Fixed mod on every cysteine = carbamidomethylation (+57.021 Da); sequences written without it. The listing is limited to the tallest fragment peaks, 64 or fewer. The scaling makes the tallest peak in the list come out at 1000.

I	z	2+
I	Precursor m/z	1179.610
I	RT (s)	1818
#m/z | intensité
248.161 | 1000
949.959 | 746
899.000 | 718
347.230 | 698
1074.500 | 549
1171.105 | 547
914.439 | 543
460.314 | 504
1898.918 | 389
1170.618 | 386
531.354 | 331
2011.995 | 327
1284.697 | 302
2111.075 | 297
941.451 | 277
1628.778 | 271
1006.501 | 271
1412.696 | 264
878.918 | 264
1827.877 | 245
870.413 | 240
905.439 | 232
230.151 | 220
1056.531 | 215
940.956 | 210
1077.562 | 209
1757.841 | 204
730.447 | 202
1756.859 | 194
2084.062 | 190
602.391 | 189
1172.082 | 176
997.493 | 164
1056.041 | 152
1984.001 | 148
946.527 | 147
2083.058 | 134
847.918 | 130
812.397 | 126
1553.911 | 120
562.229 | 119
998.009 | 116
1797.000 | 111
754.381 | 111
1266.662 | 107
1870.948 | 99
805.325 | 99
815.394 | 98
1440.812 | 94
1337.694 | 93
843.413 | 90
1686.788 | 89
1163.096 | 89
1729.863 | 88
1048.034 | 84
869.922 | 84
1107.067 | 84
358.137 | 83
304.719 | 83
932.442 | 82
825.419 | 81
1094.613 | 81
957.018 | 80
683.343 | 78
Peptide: GFGGQDGGELRPLQSEGAAALVTK (prob. 99%)
Bonds covered: 13 of 23
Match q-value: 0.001
From protein: Prolyl hydroxylase EGLN2 (EGLN2, Q96KS0)
Location: 79-102
Species: Homo sapiens
Peptide ends: one end was not made by the enzyme
Order taken from the database: G1-F2, G3-D6, G7-E9, P12-Q14, S15-E16, T23-K24
Interpreted peaks: y2 = 248.161 | b20++ = 949.959 | y18++ = 899.000 | y3 = 347.230 | b11 = 1074.500 | p-NH3++ = 1171.105 | b19++ = 914.439 | y4 = 460.314 | b20 = 1898.918 | p-H2O++ = 1170.618 | y5 = 531.354 | b21 = 2011.995 | b22 = 2111.075 | b20-NH3++ = 941.451 | b16 = 1628.778 | b21++ = 1006.501 | b14 = 1412.696 | b18++ = 878.918 | b19 = 1827.877 | b18-NH3++ = 870.413 | b19-H2O++ = 905.439 | y2-H2O = 230.151 | b20-H2O++ = 940.956 | y22++ = 1077.562 | y8 = 730.447 | b18 = 1756.859 | a22 iso1 = 2084.062 | y6 = 602.391 | b21-H2O++ = 997.493 | b22++ = 1056.041 | a21 = 1984.001 | y10 = 946.527 | a22 = 2083.058 | y15 = 1553.911 | b6 = 562.229 | y18 = 1797.000 | b9 = 805.325 | y14 = 1440.812 | b17++ = 843.413 | b18-H2O++ = 869.922 | int GGQD = 358.137

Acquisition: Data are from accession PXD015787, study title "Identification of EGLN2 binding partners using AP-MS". Species: Homo sapiens. Recorded for this sample: material: cell lysate GST pull-down; extract: GST affinity purification, tryptic peptides. Digestion was done with trypsin. Acquisition: HCD on Q Exactive.